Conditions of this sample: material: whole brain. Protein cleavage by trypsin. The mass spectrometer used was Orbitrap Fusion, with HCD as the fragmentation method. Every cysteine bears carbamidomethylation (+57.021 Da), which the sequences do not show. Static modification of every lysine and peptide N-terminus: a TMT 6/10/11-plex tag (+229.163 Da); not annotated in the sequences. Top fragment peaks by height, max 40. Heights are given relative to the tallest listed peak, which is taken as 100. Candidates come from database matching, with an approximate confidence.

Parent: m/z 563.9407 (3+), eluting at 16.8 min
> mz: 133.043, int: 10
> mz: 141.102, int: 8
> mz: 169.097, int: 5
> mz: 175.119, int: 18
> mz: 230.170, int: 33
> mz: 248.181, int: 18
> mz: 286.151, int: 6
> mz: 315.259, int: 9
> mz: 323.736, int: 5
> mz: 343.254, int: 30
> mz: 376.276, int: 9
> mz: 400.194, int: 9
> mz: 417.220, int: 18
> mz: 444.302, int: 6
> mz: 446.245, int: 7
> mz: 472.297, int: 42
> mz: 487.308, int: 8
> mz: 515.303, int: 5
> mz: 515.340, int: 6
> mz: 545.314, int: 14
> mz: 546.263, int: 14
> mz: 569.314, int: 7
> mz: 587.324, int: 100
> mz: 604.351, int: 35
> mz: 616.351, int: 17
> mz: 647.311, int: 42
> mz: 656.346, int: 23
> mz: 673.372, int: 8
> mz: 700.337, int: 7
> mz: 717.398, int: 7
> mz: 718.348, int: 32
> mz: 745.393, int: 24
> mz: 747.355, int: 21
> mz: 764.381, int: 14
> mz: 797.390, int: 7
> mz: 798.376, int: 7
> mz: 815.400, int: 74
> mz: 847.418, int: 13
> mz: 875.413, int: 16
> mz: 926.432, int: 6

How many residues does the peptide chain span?
The peptide has 12 residues.

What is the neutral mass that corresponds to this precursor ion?
(m/z − 1.00728) × 3 = 1688.800 Da.

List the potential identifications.
LEDCQPATENQR (confident)

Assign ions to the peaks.
Imm-C(cam) 133.043, internal PA-28 141.102, internal PA 169.097, y1 175.119, whole tag 230.170, y2-17 286.151, a1 315.259, b1 343.254, y3-17 400.194, y3 417.220, a2 444.302, b2 472.297, y4 546.263, b3-18 569.314, b3 587.324, y5 647.311, y6-18 700.337, y6 718.348, b4 747.355, y7-18 797.390, y7-17 798.376, y7 815.400, a5 847.418, b5 875.413, y8-17 926.432

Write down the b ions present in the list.
b1, b2, b3, b4 and b5.

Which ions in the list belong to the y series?
y1, y3, y4, y5, y6 and y7.

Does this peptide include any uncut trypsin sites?
Count: 0.